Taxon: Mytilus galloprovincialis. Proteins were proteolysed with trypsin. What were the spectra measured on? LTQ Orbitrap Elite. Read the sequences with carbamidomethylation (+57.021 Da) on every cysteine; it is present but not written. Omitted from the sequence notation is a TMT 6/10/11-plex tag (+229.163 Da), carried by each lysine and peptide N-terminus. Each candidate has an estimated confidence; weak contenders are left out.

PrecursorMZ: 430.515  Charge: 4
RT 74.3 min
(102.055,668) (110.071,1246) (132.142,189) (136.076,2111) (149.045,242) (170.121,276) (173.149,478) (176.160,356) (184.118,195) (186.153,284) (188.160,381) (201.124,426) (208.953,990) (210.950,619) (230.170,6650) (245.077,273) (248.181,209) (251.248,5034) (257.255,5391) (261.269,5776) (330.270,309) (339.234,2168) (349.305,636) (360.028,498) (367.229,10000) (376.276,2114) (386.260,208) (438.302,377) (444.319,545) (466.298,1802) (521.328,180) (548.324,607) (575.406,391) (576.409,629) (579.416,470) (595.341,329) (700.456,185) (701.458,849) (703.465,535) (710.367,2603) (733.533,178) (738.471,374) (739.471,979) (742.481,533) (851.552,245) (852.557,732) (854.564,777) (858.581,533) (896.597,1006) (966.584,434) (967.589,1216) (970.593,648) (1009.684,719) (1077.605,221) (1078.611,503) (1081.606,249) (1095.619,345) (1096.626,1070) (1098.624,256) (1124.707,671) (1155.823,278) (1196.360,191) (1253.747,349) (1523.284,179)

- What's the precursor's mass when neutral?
  Subtract 1.00728 from the m/z and multiply the result by 4: 1718.031 Da.

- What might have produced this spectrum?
  HVEDLYKK (confidence 0.99)

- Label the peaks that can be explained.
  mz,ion
376.276,y1
733.533,y2
896.597,y3
1009.684,y4
1124.707,y5
1253.747,y6
367.229,b1
184.118,b1++
466.298,b2
595.341,b3
710.367,b4
339.234,a1
438.302,a2
102.055,imm(E)
110.071,imm(H)
136.076,imm(Y)
230.170,tag ion